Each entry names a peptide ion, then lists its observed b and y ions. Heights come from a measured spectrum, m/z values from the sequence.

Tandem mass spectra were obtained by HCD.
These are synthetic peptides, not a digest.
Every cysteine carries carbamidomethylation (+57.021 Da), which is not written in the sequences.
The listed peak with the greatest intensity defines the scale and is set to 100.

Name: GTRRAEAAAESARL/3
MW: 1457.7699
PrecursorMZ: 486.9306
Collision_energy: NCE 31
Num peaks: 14
132.102 29 y1
236.143 29 b4^2
336.183 71 b6^2
371.701 14 b7^2
442.738 29 b9^2
446.272 71 y4
507.260 100 b10^2
550.776 57 b11^2
575.315 57 y5
586.294 43 b12^2
646.352 57 y6
701.381 29 y13^2
717.389 29 y7
788.426 29 y8

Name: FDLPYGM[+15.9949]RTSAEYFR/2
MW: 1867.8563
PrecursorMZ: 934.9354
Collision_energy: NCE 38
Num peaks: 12
175.119 100 y1
263.103 81 b2
322.187 12 y2
376.187 12 b3
473.239 8 b4
485.251 69 y3
515.259 27 y8^2
614.293 12 y4
685.330 27 y5
803.888 12 y13^2
873.410 42 y7
1255.578 4 b11

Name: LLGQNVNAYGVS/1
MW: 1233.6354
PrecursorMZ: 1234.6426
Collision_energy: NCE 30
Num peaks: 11
227.175 40 b2
284.197 6 b3
412.255 37 b4
425.203 9 y4
526.298 54 b5
625.367 100 b6
739.410 32 b7
810.447 86 b8
973.510 20 b9
1030.532 23 b10
1129.600 12 b11

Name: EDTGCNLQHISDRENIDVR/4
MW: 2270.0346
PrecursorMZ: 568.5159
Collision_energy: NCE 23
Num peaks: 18
245.077 8 b2
274.187 38 y2
346.124 1 b3
451.246 2 y7^2
451.901 9 y11^3
494.587 11 y12^3
508.760 2 y8^2
532.281 25 y13^3
552.276 9 y9^2
570.296 72 y14^3
608.818 5 y10^2
623.639 50 y15^3
642.646 100 y16^3
676.329 47 y17^3
677.347 12 y11^2
714.671 7 y18^3
741.376 3 y12^2
854.940 1 y14^2

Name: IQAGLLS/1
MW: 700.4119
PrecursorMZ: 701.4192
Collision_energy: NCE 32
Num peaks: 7
219.134 11 y2
242.150 100 b2
313.187 15 b3
370.208 48 b4
460.277 4 y5
483.293 28 b5
596.377 7 b6

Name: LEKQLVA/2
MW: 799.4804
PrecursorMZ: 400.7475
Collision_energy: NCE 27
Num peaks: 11
189.123 30 y2
243.134 26 b2
306.689 12 b5^2
356.224 11 b6^2
371.229 6 b3
430.266 6 y4
499.287 31 b4
558.361 42 y5
612.372 100 b5
687.404 21 y6
711.440 21 b6

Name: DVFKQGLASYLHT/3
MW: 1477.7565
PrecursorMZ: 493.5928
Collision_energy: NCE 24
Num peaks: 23
120.066 7 y1
215.103 28 b2
257.124 13 y2
267.140 2 y4^2
310.656 5 y5^2
338.177 3 b6^2
346.174 6 y6^2
362.171 1 b3
370.208 7 y3
394.719 3 b7^2
430.237 2 b8^2
533.272 10 y4
559.304 12 y10^2
618.325 1 b5
620.304 31 y5
632.838 100 y11^2
675.346 19 b6
680.356 1 b12^2
691.341 30 y6
788.430 10 b7
859.467 2 b8
861.446 5 y8
989.505 7 y9

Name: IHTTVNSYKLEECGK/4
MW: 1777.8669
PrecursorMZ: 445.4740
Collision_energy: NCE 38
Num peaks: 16
147.113 31 y1
204.134 32 y2
251.150 100 b2
352.198 24 b3
364.165 59 y3
432.218 18 y7^2
453.246 24 b4
493.208 29 y4
513.750 8 y8^2
552.314 6 b5
557.266 7 y9^2
614.287 5 y10^2
622.250 37 y5
735.334 73 y6
863.429 25 y7
1026.492 4 y8

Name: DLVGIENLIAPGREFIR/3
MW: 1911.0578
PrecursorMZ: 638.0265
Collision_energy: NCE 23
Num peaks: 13
229.118 33 b2
328.187 12 b3
385.208 7 b4
437.748 4 y7^2
473.267 6 y8^2
498.292 4 b5
529.809 5 y9^2
586.351 2 y10^2
643.372 8 y11^2
707.894 30 y12^2
764.436 10 y13^2
792.946 100 y14^2
842.481 35 y15^2

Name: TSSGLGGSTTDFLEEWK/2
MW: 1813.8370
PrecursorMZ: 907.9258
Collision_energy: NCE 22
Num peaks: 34
147.113 17 y1
189.087 6 b2
276.119 2 b3
333.140 19 b4
333.192 35 y2
446.225 53 b5
462.235 25 y3
503.246 13 b6
560.267 9 b7
591.277 31 y4
647.299 9 b8
685.317 3 y12^2
704.361 16 y5
741.859 11 y13^2
748.347 5 b9
770.370 19 y14^2
813.886 64 y15^2
849.395 4 b10
851.430 17 y6
857.402 5 y16^2
964.422 9 b11
966.457 16 y7
1067.504 20 y8
1111.490 4 b12
1168.552 24 y9
1224.574 6 b13
1255.584 20 y10
1312.606 33 y11
1353.617 6 b14
1369.627 100 y12
1482.711 13 y13
1539.733 5 y14
1626.765 2 y15
1668.739 3 b16

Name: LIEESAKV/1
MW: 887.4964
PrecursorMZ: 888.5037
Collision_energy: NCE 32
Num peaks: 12
227.175 89 b2
246.181 100 y2
317.218 44 y3
356.218 71 b3
404.250 82 y4
485.261 54 b4
533.293 65 y5
572.293 38 b5
643.330 32 b6
662.336 66 y6
771.425 23 b7
775.420 15 y7

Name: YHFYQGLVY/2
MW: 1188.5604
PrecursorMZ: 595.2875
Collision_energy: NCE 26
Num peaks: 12
182.081 53 y1
281.150 31 y2
301.130 4 b2
398.674 6 b6^2
448.198 5 b3
455.216 16 b7^2
504.751 3 b8^2
611.261 4 b4
739.320 9 b5
796.341 41 b6
909.425 100 b7
1008.494 51 b8

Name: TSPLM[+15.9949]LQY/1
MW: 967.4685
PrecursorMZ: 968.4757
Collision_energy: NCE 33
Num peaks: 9
189.087 8 b2
286.140 15 b3
310.140 42 y2
399.224 61 b4
423.224 11 y3
546.259 80 b5
570.259 29 y4
659.343 40 b6
780.396 100 y6